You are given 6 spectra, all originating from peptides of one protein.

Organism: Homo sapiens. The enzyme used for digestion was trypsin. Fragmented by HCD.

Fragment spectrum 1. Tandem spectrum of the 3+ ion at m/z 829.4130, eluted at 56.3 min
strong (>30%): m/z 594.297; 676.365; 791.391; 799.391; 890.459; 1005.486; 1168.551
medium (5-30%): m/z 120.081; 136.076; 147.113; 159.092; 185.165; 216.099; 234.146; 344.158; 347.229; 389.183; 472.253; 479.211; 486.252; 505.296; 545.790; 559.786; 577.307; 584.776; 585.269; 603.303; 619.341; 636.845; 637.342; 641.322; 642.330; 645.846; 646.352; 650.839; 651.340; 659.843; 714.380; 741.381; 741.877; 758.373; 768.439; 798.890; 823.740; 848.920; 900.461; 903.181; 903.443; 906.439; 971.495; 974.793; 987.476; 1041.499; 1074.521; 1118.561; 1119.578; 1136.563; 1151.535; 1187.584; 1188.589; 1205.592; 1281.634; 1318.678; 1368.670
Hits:
  TNQKLEWAFSLYDVDGNGTISK (high)
Fragment ions: 147.113 -> y1+, 234.146 -> y2+, 347.229 -> y3+, 505.296 -> y5+, 619.341 -> y6+, 676.365 -> y7+, 791.391 -> y8+, 890.459 -> y9+, 1005.486 -> y10+, 1168.551 -> y11+, 584.776 -> y11++, 1281.634 -> y12+, 641.322 -> y12++, 1368.670 -> y13+, 758.373 -> y14++, 216.099 -> b2+, 344.158 -> b3+, 472.253 -> b4+, 714.380 -> b6+, 900.461 -> b7+, 971.495 -> b8+, 486.252 -> b8++, 1118.561 -> b9+, 559.786 -> b9++, 1205.592 -> b10+, 603.303 -> b10++, 1318.678 -> b11+, 659.843 -> b11++, 741.381 -> b12++, 798.890 -> b13++, 987.476 -> y10-H2O+, 1187.584 -> b10-H2O+, 594.297 -> b10-H2O++, 650.839 -> b11-H2O++, 823.740 -> prec-NH3+++, 479.211 -> int(SLYD), 120.081 -> F immonium, 136.076 -> Y immonium, 159.092 -> W immonium, 651.340 -> b11-H2O++ isotope, 741.877 -> b12++ isotope, 799.391 -> b13++ isotope, 1188.589 -> b10-H2O+ isotope

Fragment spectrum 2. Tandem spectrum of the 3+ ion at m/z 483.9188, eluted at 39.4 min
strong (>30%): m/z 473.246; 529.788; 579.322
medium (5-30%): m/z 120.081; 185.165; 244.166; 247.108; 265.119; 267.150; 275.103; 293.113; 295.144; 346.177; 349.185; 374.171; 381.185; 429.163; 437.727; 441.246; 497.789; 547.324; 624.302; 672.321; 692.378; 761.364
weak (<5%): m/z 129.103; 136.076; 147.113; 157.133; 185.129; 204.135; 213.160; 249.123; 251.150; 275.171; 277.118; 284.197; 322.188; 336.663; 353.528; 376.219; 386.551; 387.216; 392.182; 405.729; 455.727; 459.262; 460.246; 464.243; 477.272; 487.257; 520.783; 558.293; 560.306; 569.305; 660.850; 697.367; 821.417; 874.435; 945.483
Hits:
  EYVIALHM(ox)TTAGK (high)
Fragment ions: 147.113 -> y1+, 204.135 -> y2+, 275.171 -> y3+, 376.219 -> y4+, 477.272 -> y5+, 624.302 -> y6+, 761.364 -> y7+, 381.185 -> y7++, 437.727 -> y8++, 945.483 -> y9+, 473.246 -> y9++, 529.788 -> y10++, 353.528 -> y10+++, 579.322 -> y11++, 386.551 -> y11+++, 660.850 -> y12++, 293.113 -> b2+, 392.182 -> b3+, 129.103 -> y1-H2O+, 459.262 -> y5-H2O+, 460.246 -> y5-NH3+, 560.306 -> y6-CH4SO+, 697.367 -> y7-CH4SO+, 349.185 -> y7-CH4SO++, 405.729 -> y8-CH4SO++, 441.246 -> y9-CH4SO++, 464.243 -> y9-H2O++, 497.789 -> y10-CH4SO++, 520.783 -> y10-H2O++, 547.324 -> y11-CH4SO++, 275.103 -> b2-H2O+, 374.171 -> b3-H2O+, 487.257 -> b4-H2O+, 558.293 -> b5-H2O+, 265.119 -> a2+, 157.133 -> int(IA-CO), 185.129 -> int(IA), 185.165 -> int(VI-CO), 213.160 -> int(VI), 251.150 -> int(LH), 284.197 -> int(VIA), 322.188 -> int(ALH), 136.076 -> Y immonium

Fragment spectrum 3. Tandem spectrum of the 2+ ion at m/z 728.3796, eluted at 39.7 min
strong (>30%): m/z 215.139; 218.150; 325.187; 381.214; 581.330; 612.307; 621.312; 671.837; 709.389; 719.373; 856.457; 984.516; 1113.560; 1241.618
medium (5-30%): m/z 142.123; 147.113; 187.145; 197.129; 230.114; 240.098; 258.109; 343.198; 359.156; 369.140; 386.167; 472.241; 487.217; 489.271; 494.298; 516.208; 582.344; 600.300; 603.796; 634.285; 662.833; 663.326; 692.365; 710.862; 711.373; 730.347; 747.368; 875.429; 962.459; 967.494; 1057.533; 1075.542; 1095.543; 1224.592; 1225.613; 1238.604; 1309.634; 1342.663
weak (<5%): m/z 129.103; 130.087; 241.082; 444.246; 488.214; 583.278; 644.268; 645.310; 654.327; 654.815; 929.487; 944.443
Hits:
  ITQQ(deam)QFQSIYAK (high)
Fragment ions: 147.113 -> y1+, 218.150 -> y2+, 381.214 -> y3+, 494.298 -> y4+, 581.330 -> y5+, 709.389 -> y6+, 856.457 -> y7+, 984.516 -> y8+, 1113.560 -> y9+, 1241.618 -> y10+, 621.312 -> y10++, 1342.663 -> y11+, 671.837 -> y11++, 215.139 -> b2+, 343.198 -> b3+, 472.241 -> b4+, 600.300 -> b5+, 747.368 -> b6+, 875.429 -> b7+, 962.459 -> b8+, 1075.542 -> b9+, 1238.604 -> b10+, 1309.634 -> b11+, 129.103 -> y1-H2O+, 130.087 -> y1-NH3+, 692.365 -> y6-NH3+, 967.494 -> y8-NH3+, 1095.543 -> y9-H2O+, 1224.592 -> y10-NH3+, 612.307 -> y10-H2O++, 662.833 -> y11-H2O++, 663.326 -> y11-NH3++, 197.129 -> b2-H2O+, 325.187 -> b3-H2O+, 583.278 -> b5-NH3+, 730.347 -> b6-NH3+, 944.443 -> b8-H2O+, 1057.533 -> b9-H2O+, 187.145 -> a2+, 444.246 -> a4+, 719.373 -> prec-H2O++, 230.114 -> int(TQ), 258.109 -> int(QQ(deam)), 359.156 -> int(TQQ(deam)), 386.167 -> int(QQ(deam)Q), 487.217 -> int(TQQ(deam)Q)

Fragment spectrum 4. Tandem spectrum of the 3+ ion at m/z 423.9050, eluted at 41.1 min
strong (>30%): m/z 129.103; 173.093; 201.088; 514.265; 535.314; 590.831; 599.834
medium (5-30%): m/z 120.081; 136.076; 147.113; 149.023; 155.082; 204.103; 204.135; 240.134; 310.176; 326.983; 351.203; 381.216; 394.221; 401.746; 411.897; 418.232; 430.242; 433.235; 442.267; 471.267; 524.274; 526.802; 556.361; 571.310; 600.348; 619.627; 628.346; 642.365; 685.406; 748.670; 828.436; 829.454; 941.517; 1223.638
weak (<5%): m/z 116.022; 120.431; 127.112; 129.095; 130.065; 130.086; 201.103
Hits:
  AEKIWKYFGK (high)
Fragment ions: 147.113 -> y1+, 204.135 -> y2+, 351.203 -> y3+, 514.265 -> y4+, 642.365 -> y5+, 828.436 -> y6+, 941.517 -> y7+, 471.267 -> y7++, 535.314 -> y8++, 599.834 -> y9++, 201.088 -> b2+, 442.267 -> b4+, 628.346 -> b5+, 129.103 -> y1-H2O+, 130.086 -> y1-NH3+, 526.802 -> y8-NH3++, 590.831 -> y9-H2O++, 173.093 -> a2+, 600.348 -> a5+, 418.232 -> prec-NH3+++, 556.361 -> int(KIWK), 120.081 -> F immonium, 136.076 -> Y immonium

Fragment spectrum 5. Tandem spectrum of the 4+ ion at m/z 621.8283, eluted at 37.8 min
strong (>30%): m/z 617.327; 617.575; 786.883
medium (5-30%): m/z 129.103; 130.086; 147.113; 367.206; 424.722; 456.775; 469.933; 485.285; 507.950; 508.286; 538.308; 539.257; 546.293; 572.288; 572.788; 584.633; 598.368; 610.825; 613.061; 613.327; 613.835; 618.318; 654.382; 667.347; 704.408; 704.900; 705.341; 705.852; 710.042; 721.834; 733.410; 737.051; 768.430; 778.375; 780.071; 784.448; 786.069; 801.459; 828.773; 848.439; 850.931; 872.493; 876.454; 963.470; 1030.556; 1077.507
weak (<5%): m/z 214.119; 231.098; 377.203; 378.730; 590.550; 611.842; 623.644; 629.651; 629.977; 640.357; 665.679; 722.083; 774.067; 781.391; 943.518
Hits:
  RAEKIWKYFGKNDDDKLTEK (high)
Fragment ions: 147.113 -> y1+, 377.203 -> y3+, 733.410 -> y6+, 367.206 -> y6++, 848.439 -> y7+, 424.722 -> y7++, 963.470 -> y8+, 1077.507 -> y9+, 539.257 -> y9++, 786.883 -> y13++, 850.931 -> y14++, 629.651 -> y15+++, 667.347 -> y16+++, 710.042 -> y17+++, 485.285 -> b4+, 598.368 -> b5+, 784.448 -> b6+, 456.775 -> b7++, 538.308 -> b8++, 611.842 -> b9++, 640.357 -> b10++, 704.408 -> b11++, 469.933 -> b11+++, 507.950 -> b12+++, 546.293 -> b13+++, 876.454 -> b14++, 584.633 -> b14+++, 665.679 -> b16+++, 737.051 -> b18+++, 780.071 -> b19+++, 129.103 -> y1-H2O+, 130.086 -> y1-NH3+, 778.375 -> y13-NH3++, 617.327 -> prec-H2O++++, 617.575 -> prec-NH3++++, 828.773 -> prec+++, 231.098 -> int(TE), 508.286 -> b12+++ isotope

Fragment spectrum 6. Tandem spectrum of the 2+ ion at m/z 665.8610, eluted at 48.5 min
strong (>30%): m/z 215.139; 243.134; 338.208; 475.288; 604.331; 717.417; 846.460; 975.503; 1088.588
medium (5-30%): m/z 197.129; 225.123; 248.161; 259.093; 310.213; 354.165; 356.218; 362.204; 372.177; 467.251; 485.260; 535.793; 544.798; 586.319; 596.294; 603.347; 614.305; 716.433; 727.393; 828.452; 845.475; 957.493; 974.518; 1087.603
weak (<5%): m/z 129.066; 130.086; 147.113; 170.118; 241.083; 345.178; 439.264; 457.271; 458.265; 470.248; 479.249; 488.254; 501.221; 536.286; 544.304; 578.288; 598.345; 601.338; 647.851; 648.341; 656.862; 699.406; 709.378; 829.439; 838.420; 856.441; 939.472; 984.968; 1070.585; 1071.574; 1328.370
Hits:
  EILEELQ(deam)LNTK (high)
Fragment ions: 147.113 -> y1+, 248.161 -> y2+, 362.204 -> y3+, 475.288 -> y4+, 604.331 -> y5+, 717.417 -> y6+, 846.460 -> y7+, 975.503 -> y8+, 488.254 -> y8++, 1088.588 -> y9+, 544.798 -> y9++, 601.338 -> y10++, 243.134 -> b2+, 356.218 -> b3+, 485.260 -> b4+, 614.305 -> b5+, 727.393 -> b6+, 130.086 -> y1-NH3+, 345.178 -> y3-NH3+, 458.265 -> y4-NH3+, 586.319 -> y5-H2O+, 699.406 -> y6-H2O+, 828.452 -> y7-H2O+, 829.439 -> y7-NH3+, 957.493 -> y8-H2O+, 479.249 -> y8-H2O++, 1070.585 -> y9-H2O+, 535.793 -> y9-H2O++, 536.286 -> y9-NH3++, 225.123 -> b2-H2O+, 338.208 -> b3-H2O+, 467.251 -> b4-H2O+, 596.294 -> b5-H2O+, 709.378 -> b6-H2O+, 838.420 -> b7-H2O+, 215.139 -> a2+, 241.083 -> int(EE-H2O), 259.093 -> int(EE), 354.165 -> int(LEE-H2O), 372.177 -> int(LEE), 501.221 -> int(EELQ(deam))

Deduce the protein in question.
Recoverin (RCVRN, P35243).

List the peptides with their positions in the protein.
EILEELQLNTK (12-22), ITQQQFQSIYAK (44-55), EYVIALHMTTAGK (85-97), TNQKLEWAFSLYDVDGNGTISK (98-119), RAEKIWKYFGKNDDDKLTEK (151-170), AEKIWKYFGK (152-161).

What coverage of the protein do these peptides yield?
78 of 200 residues, which is 39%.